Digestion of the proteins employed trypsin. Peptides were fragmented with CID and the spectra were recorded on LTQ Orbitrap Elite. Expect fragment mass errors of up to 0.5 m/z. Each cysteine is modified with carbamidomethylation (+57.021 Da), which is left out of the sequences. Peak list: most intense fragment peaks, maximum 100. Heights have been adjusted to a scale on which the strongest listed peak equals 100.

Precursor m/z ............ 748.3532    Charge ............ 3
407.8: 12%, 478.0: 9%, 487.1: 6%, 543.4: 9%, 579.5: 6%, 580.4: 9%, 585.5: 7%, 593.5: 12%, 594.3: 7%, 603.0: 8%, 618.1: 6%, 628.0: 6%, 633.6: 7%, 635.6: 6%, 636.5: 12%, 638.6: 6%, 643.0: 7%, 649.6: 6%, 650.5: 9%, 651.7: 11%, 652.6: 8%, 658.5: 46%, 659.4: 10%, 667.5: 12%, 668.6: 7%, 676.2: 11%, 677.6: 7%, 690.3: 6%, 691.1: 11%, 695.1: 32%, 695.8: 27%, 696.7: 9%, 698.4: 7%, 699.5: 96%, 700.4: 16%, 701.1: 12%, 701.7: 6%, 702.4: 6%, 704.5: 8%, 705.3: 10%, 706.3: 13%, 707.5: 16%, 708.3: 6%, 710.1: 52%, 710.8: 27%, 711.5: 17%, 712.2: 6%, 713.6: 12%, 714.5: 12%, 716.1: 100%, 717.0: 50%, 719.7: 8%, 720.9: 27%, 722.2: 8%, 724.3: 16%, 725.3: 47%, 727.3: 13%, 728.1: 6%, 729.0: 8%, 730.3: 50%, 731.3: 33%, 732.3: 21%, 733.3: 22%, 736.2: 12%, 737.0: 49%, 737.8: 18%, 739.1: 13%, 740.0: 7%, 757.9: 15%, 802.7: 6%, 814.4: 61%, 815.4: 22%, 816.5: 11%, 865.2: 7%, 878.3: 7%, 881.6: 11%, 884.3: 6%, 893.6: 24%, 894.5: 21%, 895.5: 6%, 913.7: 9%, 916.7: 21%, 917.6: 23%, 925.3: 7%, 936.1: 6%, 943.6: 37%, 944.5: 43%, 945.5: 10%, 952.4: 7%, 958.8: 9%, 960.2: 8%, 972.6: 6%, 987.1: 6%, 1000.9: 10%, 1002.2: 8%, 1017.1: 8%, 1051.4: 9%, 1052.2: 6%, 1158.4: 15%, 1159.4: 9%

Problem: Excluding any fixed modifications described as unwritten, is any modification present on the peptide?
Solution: Yes (phosphorylation on S12).

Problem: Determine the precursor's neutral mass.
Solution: The neutral mass is 2242.038 Da, from (m/z − 1.00728) × 3.

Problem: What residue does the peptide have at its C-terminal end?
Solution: Residue: lysine (K).

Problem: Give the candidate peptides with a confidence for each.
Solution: AATITGTLSRIS[Phospho]LNDDEEEK (0.99)

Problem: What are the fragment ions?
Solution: 716.1 -> precursor-H3PO4³⁺, 814.4 -> y13²⁺, 893.6 -> y15²⁺, 711.5 -> b8-H2O, 1158.4 -> y9, 757.9 -> y12²⁺, 636.5 -> y10²⁺, 1159.4 -> y9+i, 1051.4 -> y18²⁺, 543.4 -> b11²⁺ or y13³⁺, 1002.2 -> y18-H3PO4²⁺, 878.3 -> y7, 865.2 -> y14²⁺, 972.6 -> b10